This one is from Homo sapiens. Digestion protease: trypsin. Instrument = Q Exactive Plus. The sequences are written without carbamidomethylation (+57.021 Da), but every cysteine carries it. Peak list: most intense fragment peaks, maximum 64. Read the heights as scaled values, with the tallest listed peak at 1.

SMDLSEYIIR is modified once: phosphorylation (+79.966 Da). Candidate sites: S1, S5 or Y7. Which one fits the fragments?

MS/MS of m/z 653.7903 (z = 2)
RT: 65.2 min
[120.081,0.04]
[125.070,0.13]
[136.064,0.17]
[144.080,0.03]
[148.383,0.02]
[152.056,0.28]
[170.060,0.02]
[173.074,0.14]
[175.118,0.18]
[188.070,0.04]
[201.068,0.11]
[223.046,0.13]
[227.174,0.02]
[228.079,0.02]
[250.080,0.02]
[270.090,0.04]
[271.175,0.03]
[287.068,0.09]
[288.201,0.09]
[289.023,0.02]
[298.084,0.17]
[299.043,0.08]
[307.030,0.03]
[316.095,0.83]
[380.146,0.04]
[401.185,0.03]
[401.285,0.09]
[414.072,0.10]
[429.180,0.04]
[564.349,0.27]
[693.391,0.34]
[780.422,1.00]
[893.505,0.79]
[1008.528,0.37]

The modification is located at S1, i.e. S(+79.97)MDLSEYIIR. Putting the modification on S1 matches y_6 at 780.422, y_7 at 893.505 and y_8 at 1008.528; putting it on S5 does not. It is S1, and not Y7, that fits y_6 at 780.422, y_7 at 893.505 and y_8 at 1008.528.

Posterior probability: 0.99
Fragment matches: 175.118 (y_1); 201.068 (b_2-H3PO4); 227.174 (internal-II); 271.175 (y_2-NH3); 288.201 (y_2); 299.043 (b_2); 316.095 (b_3-H3PO4); 380.146 (internal-SEY); 401.285 (y_3); 414.072 (b_3); 429.180 (b_4-H3PO4); 564.349 (y_4); 693.391 (y_5); 780.422 (y_6); 893.505 (y_7); 1008.528 (y_8)